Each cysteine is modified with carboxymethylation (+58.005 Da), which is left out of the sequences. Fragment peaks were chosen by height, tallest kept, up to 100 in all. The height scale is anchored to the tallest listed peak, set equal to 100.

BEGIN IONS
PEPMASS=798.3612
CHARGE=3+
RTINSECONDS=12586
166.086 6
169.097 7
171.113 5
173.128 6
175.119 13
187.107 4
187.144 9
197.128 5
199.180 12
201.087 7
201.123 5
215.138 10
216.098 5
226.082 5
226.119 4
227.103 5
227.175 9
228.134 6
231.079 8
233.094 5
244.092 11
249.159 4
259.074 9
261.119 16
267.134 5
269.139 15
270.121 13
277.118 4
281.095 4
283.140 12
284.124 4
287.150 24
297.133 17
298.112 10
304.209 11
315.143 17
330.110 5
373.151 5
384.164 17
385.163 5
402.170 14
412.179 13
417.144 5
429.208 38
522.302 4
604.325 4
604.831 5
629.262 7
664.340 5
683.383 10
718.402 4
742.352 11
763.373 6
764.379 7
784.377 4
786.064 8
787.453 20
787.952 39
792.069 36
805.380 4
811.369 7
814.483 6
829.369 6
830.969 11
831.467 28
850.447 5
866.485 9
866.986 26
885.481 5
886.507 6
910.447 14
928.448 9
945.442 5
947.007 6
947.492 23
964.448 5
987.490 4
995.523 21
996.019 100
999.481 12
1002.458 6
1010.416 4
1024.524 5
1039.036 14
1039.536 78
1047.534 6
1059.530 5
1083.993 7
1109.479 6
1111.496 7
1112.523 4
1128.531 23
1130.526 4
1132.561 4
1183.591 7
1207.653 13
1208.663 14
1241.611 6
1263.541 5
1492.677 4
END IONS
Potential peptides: {"AYHEQLSVAEITNACFEPANQ": "99%"}
Calculated monoisotopic mass: 2392.0641 Da
Precursor mass error: -1.0 ppm
Share of listed intensity explained: 17%
Residues the ladder does not order: A1-Q5, T12-A14, C15-E17, P18-A19, N20-Q21
Annotation: [(429.21, "y4"), (1128.53, "b10"), (261.12, "y2"), (910.45, "b8-H2O"), (412.18, "y4-NH3"), (999.48, "b9"), (742.35, "b6"), (244.09, "y2-NH3"), (928.45, "b8"), (811.37, "b7-H2O"), (764.38, "b14²⁺"), (1111.50, "b10-NH3"), (629.26, "b5"), (1241.61, "b11"), (829.37, "b7")]

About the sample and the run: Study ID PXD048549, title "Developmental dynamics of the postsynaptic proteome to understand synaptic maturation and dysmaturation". Organisms in this study: Callithrix jacchus and Mus musculus. Recorded for this sample: health: normal; time: adult; extract: postsynaptic density fraction. Proteins were cut into peptides with trypsin. Fragment spectra were generated by HCD and measured on Q Exactive HF-X.